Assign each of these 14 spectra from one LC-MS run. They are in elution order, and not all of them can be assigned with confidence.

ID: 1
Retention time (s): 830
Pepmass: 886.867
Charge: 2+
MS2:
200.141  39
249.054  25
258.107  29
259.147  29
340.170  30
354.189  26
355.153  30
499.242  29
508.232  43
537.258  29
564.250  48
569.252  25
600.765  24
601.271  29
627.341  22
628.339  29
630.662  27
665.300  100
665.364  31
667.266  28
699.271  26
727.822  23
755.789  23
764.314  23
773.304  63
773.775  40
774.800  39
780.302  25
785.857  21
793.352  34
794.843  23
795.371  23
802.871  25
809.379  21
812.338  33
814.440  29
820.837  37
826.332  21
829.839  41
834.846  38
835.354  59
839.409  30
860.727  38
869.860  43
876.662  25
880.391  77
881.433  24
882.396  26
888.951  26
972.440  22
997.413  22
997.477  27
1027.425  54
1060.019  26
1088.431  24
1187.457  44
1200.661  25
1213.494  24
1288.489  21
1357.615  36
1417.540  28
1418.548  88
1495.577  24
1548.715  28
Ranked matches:
1. NIQETC(cam)M(ox)SQTGW(diox)NR	0.85
2. none of these	0.15
Calculated mass: 1771.7254 Da; Intensity explained: 30%; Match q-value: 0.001; Protein match: Glucose-6-phosphate 1-dehydrogenase X (G6pdx, Q00612)
Assignments: y4+ = 564.250; y5+ = 665.300; y6+ = 793.352; y7+ = 880.391; y8+ = 1027.425; y9+ = 1187.457; y10+ = 1288.489; y11+ = 1417.540; y12++ = 773.304; y13++ = 829.839; y12-H2O++ = 764.314; y13-H2O++ = 820.837; b5-NH3+ = 569.252; a2+ = 200.141

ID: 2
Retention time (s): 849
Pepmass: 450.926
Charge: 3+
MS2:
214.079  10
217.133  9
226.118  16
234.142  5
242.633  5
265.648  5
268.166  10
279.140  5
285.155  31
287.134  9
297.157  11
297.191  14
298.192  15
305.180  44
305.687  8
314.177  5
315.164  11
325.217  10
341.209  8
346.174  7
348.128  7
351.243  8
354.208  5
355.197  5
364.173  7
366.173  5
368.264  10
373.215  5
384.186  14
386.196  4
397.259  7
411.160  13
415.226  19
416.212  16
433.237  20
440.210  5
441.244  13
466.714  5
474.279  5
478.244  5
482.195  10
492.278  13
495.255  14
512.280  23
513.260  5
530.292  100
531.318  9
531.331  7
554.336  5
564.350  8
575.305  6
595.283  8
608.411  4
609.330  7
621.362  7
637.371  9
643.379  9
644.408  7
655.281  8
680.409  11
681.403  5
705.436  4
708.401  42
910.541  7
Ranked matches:
1. S(-h2o)GSVKPVALPQASK	0.45
2. SGS(-h2o)VKPVALPQASK	0.45
3. none of these	0.10
These differ only in where the modification sits.
Protein match: Cathepsin G (Ctsg, P28293)
Assignments (first sequence): y2+ = 234.142; y3+ = 305.180; y4+ = 433.237; y5+ = 530.292; y5++ = 265.648; y6+ = 643.379; y9+ = 910.541; b3+ = 214.079; b5+ = 441.244; b7+ = 637.371; b8+ = 708.401; y4-H2O+ = 415.226; y4-NH3+ = 416.212; y5-H2O+ = 512.280; y5-NH3+ = 513.260; a8+ = 680.409; internal PQ = 226.118; internal PVA = 268.166; internal QAS = 287.134; internal PQA = 297.157; internal PQAS = 384.186

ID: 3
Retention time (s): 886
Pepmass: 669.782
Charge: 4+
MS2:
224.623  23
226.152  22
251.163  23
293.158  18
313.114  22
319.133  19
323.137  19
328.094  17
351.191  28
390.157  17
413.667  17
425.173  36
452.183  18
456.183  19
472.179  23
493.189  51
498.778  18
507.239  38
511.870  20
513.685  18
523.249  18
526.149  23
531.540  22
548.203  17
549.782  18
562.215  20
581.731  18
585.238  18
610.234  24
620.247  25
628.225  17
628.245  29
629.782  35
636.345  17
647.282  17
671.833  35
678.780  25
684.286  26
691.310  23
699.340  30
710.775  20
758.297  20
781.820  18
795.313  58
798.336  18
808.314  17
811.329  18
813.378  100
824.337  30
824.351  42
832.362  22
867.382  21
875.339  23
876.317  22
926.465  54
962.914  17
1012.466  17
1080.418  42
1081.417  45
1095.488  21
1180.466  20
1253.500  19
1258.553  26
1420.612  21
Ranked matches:
1. HGRPC(cam)SEC(cam)PSSYGGGC(cam)LNNLC(cam)HR via the M+1 peak	0.90
Calculated mass: 2674.1006 Da; Intensity explained: 30%; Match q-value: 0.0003; Protein match: Cysteine-rich secretory protein LCCL domain-containing 2 (Crispld2, Q8BZQ2)
Assignments: y5+ = 699.340; y6+ = 813.378; y7+ = 926.465; y12+ = 1420.612; b3+ = 351.191; b4++ = 224.623; b7+ = 824.351; b9+ = 1081.417; b10+++ = 390.157; b11++ = 628.245; b15++ = 795.313; b16++ = 875.339; b14-NH3++ = 758.297

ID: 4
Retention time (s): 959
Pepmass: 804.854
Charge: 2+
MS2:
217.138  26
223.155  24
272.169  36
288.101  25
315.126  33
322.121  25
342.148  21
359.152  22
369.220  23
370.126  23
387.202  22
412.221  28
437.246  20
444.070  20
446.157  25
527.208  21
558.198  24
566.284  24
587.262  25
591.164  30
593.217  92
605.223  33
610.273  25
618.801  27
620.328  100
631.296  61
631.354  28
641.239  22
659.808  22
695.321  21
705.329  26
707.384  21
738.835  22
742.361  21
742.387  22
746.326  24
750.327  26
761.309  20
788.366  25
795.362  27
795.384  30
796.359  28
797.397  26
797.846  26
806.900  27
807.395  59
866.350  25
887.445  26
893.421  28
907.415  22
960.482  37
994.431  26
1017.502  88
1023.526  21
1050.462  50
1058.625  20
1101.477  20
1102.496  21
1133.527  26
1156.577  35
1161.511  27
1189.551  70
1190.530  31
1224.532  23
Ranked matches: unassigned

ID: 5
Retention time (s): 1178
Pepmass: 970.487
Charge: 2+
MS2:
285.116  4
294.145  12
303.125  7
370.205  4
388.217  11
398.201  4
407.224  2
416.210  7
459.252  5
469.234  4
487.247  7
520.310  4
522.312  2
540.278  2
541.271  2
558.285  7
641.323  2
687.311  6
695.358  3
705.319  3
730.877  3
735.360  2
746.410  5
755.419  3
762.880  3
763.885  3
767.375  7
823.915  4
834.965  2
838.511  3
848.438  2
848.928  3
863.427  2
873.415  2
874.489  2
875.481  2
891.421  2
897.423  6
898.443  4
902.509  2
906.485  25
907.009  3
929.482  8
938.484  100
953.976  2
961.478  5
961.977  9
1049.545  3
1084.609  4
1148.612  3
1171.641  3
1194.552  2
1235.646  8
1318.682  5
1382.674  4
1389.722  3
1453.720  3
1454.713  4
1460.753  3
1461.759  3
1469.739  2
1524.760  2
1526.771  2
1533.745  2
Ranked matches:
1. SGTGIAAMSVM(diox)RPELIM(ox)K	0.50
2. SGTGIAAM(diox)SVMRPELIM(ox)K	0.40
These differ only in where the modification sits.
Protein match: V-type proton ATPase 16 kDa proteolipid subunit c (Atp6v0c, P63082)
Assignments (first sequence): y2+ = 294.145; y3+ = 407.224; y4+ = 520.310; y6+ = 746.410; y7+ = 902.509; y11+ = 1382.674; y12+ = 1453.720; y13+ = 1524.760; y13++ = 762.880; y16++ = 898.443; b4+ = 303.125; b5+ = 416.210; b6+ = 487.247; b7+ = 558.285; b12+ = 1194.552; b15+ = 1533.745; b15++ = 767.375; b16++ = 823.915; b17++ = 897.423; y7-CH4SO+ = 838.511; y11-CH4SO+ = 1318.682; y12-CH4SO+ = 1389.722; y13-CH4SO+ = 1460.753; y13-CH4SO++ = 730.877; b4-H2O+ = 285.116; b5-H2O+ = 398.201; b6-H2O+ = 469.234; b7-H2O+ = 540.278; a5+ = 388.217; a6+ = 459.252; prec-CH4SO++ = 938.484; prec-H2O++ = 961.478; prec-NH3++ = 961.977; y12+ iso1 = 1454.713; y13-CH4SO+ iso1 = 1461.759

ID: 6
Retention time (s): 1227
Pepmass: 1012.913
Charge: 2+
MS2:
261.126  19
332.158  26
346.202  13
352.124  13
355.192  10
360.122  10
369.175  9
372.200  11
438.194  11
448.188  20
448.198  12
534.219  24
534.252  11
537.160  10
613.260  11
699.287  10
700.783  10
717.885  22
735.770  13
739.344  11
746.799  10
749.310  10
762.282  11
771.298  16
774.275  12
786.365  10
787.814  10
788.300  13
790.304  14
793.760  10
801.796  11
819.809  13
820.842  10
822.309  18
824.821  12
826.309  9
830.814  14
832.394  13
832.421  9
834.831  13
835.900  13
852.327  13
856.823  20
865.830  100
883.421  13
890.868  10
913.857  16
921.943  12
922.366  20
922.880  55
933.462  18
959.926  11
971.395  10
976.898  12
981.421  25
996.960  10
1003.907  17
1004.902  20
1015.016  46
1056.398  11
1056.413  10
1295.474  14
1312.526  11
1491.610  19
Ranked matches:
1. M(ox)LADSPPQDHSC(cam)C(cam)SGALY	0.70
2. none of these	0.30
Assignments: y13+ = 1491.610; b2+ = 261.126; b3+ = 332.158; b5+ = 534.219; b9+ = 971.395; b14++ = 801.796; b16++ = 865.830; b17++ = 922.366; b6-H2O+ = 613.260; b16-H2O++ = 856.823; b17-NH3++ = 913.857; prec-H2O++ = 1003.907; internal PPQD = 438.194

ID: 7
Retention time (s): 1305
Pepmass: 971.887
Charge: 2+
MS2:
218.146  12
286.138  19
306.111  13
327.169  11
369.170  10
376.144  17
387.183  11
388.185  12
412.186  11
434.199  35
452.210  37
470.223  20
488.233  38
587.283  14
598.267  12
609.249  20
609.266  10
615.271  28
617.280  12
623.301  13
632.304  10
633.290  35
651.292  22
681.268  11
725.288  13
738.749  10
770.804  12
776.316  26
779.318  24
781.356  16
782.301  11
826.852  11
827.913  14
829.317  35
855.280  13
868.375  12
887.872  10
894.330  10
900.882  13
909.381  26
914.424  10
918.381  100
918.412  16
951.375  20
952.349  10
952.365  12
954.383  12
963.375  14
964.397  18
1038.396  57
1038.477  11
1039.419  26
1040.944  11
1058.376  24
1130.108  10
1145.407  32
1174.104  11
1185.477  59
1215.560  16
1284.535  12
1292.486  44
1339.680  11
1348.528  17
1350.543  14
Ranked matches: not identified

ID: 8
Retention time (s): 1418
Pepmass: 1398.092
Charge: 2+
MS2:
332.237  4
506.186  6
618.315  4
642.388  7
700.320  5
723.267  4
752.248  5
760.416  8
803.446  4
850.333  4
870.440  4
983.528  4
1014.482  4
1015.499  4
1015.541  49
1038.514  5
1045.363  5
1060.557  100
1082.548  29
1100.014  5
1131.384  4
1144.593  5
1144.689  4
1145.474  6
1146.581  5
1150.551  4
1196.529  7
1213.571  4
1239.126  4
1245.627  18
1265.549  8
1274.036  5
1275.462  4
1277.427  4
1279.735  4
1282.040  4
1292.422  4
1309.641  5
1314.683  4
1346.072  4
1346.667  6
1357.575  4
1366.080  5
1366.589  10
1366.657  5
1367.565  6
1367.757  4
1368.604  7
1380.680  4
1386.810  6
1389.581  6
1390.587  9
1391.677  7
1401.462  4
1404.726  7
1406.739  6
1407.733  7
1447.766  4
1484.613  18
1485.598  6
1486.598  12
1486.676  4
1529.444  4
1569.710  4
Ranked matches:
1. M(ox)TEQPM(diox)MC(cam)AYC(cam)VTEPSAGSDVAAIK	0.25
2. M(ox)TEQPMM(diox)C(cam)AYC(cam)VTEPSAGSDVAAIK	0.10
3. none of these	0.65
These differ only in where the modification sits.
Assignments (first sequence): y8+ = 760.416; y11+ = 1015.541; y12+ = 1144.593; y13+ = 1245.627; y21++ = 1145.474; y23++ = 1274.036; b4+ = 506.186; y23-NH3++ = 1265.549; prec-CH4SO++ = 1366.080; prec-NH3++ = 1389.581; prec-CH4SO++ iso1 = 1366.589

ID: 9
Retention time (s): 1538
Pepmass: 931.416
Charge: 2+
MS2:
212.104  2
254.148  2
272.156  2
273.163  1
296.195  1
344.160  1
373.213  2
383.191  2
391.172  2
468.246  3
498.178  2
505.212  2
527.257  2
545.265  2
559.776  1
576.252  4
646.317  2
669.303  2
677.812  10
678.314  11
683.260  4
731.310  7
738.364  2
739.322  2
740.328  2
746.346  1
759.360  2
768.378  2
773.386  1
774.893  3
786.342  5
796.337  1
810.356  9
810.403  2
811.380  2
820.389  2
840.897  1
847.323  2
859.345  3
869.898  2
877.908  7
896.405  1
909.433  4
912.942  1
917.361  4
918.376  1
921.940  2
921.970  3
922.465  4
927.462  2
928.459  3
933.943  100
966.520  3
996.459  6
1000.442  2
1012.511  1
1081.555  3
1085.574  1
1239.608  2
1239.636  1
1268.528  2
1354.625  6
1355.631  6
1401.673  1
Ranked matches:
1. AISEPNFSVAYANM(diox)C(cam)R	0.40
2. none of these	0.60
Assignments: y3+ = 498.178; y5+ = 683.260; y7+ = 917.361; y12++ = 731.310; b3+ = 272.156; b7+ = 759.360; b3-H2O+ = 254.148; b4-H2O+ = 383.191; b9-H2O+ = 927.462; b9-NH3+ = 928.459

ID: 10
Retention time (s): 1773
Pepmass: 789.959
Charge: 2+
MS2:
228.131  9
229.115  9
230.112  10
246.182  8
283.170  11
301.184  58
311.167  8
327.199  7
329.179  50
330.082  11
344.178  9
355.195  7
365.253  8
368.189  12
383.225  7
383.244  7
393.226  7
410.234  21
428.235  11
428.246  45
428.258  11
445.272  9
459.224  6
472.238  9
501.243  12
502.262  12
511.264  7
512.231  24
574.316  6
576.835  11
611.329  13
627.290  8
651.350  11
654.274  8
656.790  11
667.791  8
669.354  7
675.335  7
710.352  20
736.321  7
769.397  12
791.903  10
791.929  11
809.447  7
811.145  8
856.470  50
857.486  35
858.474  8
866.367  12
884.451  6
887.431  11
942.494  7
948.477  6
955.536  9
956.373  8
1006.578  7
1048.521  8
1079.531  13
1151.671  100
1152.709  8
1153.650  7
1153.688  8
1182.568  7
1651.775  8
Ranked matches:
1. TAGVVPVVPGEVEVVK	0.90
Calculated mass: 1577.9029 Da; Intensity explained: 34%; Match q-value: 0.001; Protein match: Mitogen-activated protein kinase 3 (Mapk3, Q63844)
Assignments: y2+ = 246.182; y8+ = 856.470; y9+ = 955.536; b3+ = 230.112; b4+ = 329.179; b5+ = 428.246; b4-H2O+ = 311.167; b5-H2O+ = 410.234; a4+ = 301.184; internal AGV = 228.131; internal AGVV = 327.199; internal PGEVE = 512.231

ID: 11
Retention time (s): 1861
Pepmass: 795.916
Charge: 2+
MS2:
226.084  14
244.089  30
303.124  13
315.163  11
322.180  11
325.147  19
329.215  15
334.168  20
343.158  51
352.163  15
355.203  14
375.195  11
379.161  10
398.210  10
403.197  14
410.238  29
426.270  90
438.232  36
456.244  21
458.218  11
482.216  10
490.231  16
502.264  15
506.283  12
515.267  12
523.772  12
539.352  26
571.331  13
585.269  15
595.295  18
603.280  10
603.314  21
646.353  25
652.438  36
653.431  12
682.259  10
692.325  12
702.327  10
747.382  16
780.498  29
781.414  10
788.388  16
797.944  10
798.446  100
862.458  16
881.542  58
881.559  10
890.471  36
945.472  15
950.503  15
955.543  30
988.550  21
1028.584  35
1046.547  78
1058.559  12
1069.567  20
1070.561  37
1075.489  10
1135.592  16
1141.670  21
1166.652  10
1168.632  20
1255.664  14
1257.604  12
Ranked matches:
1. ENVIM(ox)TQILP(ox)C(cam)IK	0.60
2. none of these	0.40
Assignments: y5+ = 646.353; y8+ = 988.550; y9+ = 1135.592; b2+ = 244.089; b3+ = 343.158; b4+ = 456.244; b5+ = 603.280; b8+ = 945.472; b9+ = 1058.559; y3-NH3+ = 403.197; y4-H2O+ = 515.267; b2-H2O+ = 226.084; b3-H2O+ = 325.147; b4-H2O+ = 438.232; b5-H2O+ = 585.269; a3+ = 315.163; internal IM(ox)TQ = 490.231

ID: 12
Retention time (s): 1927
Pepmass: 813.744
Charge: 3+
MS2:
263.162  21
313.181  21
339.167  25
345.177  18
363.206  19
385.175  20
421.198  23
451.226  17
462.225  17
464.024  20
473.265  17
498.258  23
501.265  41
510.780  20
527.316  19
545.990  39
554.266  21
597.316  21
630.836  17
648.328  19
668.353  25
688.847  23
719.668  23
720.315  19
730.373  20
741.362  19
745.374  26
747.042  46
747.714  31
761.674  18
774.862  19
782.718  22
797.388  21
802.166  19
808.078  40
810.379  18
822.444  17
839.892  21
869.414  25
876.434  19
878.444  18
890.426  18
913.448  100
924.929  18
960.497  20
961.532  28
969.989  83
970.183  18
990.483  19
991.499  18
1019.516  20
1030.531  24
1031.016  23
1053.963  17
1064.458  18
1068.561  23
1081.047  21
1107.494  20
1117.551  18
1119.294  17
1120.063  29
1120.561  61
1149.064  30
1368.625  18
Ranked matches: none found

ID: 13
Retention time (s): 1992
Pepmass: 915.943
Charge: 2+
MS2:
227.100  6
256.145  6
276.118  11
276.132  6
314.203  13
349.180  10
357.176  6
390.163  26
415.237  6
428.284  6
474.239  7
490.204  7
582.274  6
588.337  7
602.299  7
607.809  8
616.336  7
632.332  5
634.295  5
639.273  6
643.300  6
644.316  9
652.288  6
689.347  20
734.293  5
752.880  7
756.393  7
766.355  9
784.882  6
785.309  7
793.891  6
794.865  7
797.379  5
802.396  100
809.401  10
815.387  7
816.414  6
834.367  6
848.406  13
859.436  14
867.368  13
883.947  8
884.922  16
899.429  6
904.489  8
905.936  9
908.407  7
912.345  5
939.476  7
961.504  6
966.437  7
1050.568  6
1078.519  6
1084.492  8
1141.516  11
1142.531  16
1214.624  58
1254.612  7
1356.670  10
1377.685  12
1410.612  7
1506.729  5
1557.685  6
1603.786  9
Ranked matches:
1. TVLC(cam)TLGGFEELQSM(ox)K via the M+2 peak	0.75
2. none of these	0.25
Assignments: y9+ = 1084.492; y10+ = 1141.516; y11+ = 1254.612; b3+ = 314.203; b4+ = 474.239; b10+ = 1078.519; prec-H2O++ = 905.936

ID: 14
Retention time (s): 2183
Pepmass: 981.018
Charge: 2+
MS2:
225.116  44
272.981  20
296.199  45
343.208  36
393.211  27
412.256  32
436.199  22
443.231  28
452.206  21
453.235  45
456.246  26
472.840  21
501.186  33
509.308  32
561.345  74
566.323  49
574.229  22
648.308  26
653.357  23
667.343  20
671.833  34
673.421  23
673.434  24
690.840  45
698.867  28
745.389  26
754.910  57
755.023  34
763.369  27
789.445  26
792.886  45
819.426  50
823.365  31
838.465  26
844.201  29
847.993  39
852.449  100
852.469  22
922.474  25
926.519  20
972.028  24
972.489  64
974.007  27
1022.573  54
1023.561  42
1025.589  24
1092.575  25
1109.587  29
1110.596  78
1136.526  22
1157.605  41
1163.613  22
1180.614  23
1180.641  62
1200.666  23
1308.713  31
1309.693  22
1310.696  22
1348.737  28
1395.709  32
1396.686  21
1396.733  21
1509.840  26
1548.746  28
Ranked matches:
1. (pyro)-ELVELSQASPHDISNVLK	0.40
2. none of these	0.60
Assignments: y6+ = 673.421; y9+ = 1022.573; y10+ = 1109.587; y11+ = 1180.641; y12+ = 1308.713; y13+ = 1395.709; y14++ = 754.910; y15++ = 819.426; b4+ = 453.235; b5+ = 566.323; b6+ = 653.357; b8+ = 852.449; y10-NH3+ = 1092.575; y11-NH3+ = 1163.613; b15-H2O++ = 792.886; a3+ = 296.199; prec-H2O++ = 972.028; prec-NH3++ = 972.489

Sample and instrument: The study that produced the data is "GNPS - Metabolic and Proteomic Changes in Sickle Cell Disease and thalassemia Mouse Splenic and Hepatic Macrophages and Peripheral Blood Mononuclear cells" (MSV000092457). The sample material stems from Mus musculus. Recorded for this sample: material: spleen macrophages; health: beta-thalassemia; genotype: Hbbth3/+ (heterozygous beta1/beta2 globin deletion). Digestion: trypsin. Instrument for these spectra: timsTOF Pro 2.